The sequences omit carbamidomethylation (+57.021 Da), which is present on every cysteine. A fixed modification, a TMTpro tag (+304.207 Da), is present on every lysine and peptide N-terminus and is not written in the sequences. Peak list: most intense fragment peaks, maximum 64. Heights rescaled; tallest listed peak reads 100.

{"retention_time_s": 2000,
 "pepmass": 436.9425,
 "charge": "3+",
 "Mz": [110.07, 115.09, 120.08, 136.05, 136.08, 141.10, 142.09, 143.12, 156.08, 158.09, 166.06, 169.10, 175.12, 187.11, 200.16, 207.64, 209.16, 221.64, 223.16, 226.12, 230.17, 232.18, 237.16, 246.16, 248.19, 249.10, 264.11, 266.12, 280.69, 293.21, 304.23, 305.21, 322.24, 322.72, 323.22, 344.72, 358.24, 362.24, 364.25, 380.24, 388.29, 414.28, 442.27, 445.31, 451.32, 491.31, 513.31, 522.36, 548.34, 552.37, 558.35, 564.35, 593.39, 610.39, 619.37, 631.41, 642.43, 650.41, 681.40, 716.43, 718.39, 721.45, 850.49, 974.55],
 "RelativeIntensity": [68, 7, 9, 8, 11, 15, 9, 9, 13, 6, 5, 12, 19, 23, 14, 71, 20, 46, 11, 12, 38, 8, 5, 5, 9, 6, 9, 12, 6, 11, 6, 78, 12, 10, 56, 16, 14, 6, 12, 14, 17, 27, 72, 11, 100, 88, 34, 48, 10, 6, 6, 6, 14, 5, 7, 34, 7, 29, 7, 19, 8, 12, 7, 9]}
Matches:
1. GVPTQAK, very likely, 85%
2. another sequence or form, long shot, 15%
Mods: only the fixed ones
Error: -0.1 ppm
Matched intensity: 20%
Bond coverage: 5 of 6
Order taken from the database: V2-P3
Peaks accounted for: 305.21 = intact tag | 362.24 = b1 | 451.32 = y1 | 522.36 = y2 | 558.35 = b3 | 650.41 = y3

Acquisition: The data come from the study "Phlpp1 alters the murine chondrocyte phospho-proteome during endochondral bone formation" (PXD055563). Organism: Mus musculus. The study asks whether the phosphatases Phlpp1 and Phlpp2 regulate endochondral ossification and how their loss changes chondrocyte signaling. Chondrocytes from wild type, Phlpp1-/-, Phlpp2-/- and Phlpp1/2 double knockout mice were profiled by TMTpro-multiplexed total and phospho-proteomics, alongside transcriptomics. Conditions of this sample: material: chondrocytes; extract: total protein (unenriched); fraction: 05. Digest: trypsin. Acquisition was done on Orbitrap Fusion Lumos.